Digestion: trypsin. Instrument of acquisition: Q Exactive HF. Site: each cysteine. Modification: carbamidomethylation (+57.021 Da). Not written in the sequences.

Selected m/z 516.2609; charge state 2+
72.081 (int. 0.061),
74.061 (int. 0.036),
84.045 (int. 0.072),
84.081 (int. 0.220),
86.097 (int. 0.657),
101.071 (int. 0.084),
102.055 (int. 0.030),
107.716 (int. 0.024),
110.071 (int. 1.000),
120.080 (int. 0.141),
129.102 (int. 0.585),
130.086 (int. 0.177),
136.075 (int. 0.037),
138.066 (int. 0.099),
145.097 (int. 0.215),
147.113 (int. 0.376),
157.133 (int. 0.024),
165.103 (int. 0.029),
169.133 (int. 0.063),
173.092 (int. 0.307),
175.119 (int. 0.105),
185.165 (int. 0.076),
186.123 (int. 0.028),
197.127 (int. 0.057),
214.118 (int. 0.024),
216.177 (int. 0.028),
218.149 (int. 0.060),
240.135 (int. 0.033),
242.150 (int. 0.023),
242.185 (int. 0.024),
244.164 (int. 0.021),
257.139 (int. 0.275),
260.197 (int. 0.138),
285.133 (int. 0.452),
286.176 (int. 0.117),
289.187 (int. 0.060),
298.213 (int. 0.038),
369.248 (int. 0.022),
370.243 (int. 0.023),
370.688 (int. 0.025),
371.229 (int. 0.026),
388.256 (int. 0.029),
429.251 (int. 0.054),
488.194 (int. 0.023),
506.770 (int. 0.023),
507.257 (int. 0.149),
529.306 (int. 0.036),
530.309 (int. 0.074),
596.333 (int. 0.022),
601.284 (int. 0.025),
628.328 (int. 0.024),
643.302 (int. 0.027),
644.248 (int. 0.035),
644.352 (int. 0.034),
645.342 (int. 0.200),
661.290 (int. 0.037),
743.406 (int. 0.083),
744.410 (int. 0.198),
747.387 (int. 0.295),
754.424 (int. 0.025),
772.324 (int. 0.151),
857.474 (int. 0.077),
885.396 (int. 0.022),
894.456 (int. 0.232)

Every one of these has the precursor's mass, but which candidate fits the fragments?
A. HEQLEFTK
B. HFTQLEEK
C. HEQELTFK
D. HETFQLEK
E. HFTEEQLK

(E)

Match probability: 0.99
Identified fragments: 147.113 (y1); 260.197 (y2); 388.256 (y3); 747.387 (y6); 894.456 (y7); 285.133 (b2); 772.324 (b6); 129.102 (y1-H2O); 130.086 (y1-NH3); 242.185 (y2-H2O); 370.243 (y3-H2O); 371.229 (y3-NH3); 628.328 (y5-H2O); 257.139 (a2); 507.257 (precursor-H2O++); 242.150 (internal QL); 488.194 (internal TEEQ); 74.061 (immonium T); 84.045 (immonium E-H2O); 84.081 (immonium K-NH3); 86.097 (immonium L/I); 101.071 (immonium Q); 102.055 (immonium E); 110.071 (immonium H); 120.080 (immonium F)